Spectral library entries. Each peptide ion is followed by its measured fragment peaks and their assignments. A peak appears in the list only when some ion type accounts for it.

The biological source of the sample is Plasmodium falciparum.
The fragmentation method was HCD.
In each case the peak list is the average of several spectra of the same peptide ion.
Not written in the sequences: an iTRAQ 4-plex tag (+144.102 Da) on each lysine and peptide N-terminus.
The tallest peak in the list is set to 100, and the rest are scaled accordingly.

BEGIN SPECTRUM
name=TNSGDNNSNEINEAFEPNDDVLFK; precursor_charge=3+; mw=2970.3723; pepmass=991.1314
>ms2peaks
145.109(21) "intact tag"
184.072(12) "int(NS-18)"
202.083(13) "int(NS)"
212.104(17) "int(PN)"
216.098(17) "int(NE-28)"
226.083(22) "int(NE-18)"
228.135(18) "int(IN)"
229.094(24) "int(NN)"
230.078(19) "int(DN)"
231.062(19) "int(DD)"
244.094(42) "int(NE)"
246.158(6) "b1"
249.124(4) "int(FE-28)"
277.119(8) "int(FE)"
291.216(100) "y1"
297.120(11) "int(NEA-18)"
315.131(17) "int(NEA)"
327.131(22) "int(PND)"
339.167(5) "int(NEI-18)"
345.105(9) "int(NDD)"
357.178(12) "int(NEI)"
438.285(72) "y2"
442.159(28) "int(PNDD)"
541.229(13) "int(PNDDV)"
551.370(49) "y3"
619.284(34) "b5"
650.438(25) "y4"
654.314(6) "int(PNDDVL)"
733.326(19) "b6"
765.464(12) "y5"
847.369(21) "b7"
934.399(11) "b8"
1048.447(15) "b9"
1091.591(46) "y8"
1177.485(30) "b10"
1290.568(8) "b11"
END SPECTRUM
P(correct): 99%

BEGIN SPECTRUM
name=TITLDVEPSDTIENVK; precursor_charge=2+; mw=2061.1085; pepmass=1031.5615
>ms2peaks
145.108(14) "intact tag"
187.145(3) "int(IT-28)"
215.140(3) "int(IT)"
218.162(14) "a1"
244.094(4) "int(EN)"
246.157(36) "b1"
291.216(44) "y1"
300.120(6) "int(PSD)"
330.167(3) "int(TLD)"
331.247(6) "a2"
341.232(3) "b2-18"
390.285(21) "y2"
401.168(7) "int(PSDT)"
432.295(5) "a3"
442.280(49) "b3-18"
460.290(32) "b3"
487.301(4) "y3-17"
504.328(29) "y3"
514.252(3) "int(PSDTI)"
545.380(6) "a4"
555.364(16) "b4-18"
573.375(14) "b4"
615.360(6) "y4-18"
616.349(3) "y4-17"
633.371(25) "y4"
643.297(5) "int(PSDTIE)"
670.391(4) "b5-18"
688.402(100) "b5"
746.456(7) "y5"
759.476(4) "a6"
787.471(20) "b6"
847.503(19) "y6"
916.514(22) "b7"
962.531(5) "y7"
1049.566(4) "y8"
1128.605(4) "y9-18"
1146.616(45) "y9"
1257.649(6) "y10-18"
1275.659(10) "y10"
1374.728(7) "y11"
1489.755(6) "y12"
END SPECTRUM
P(correct): 99%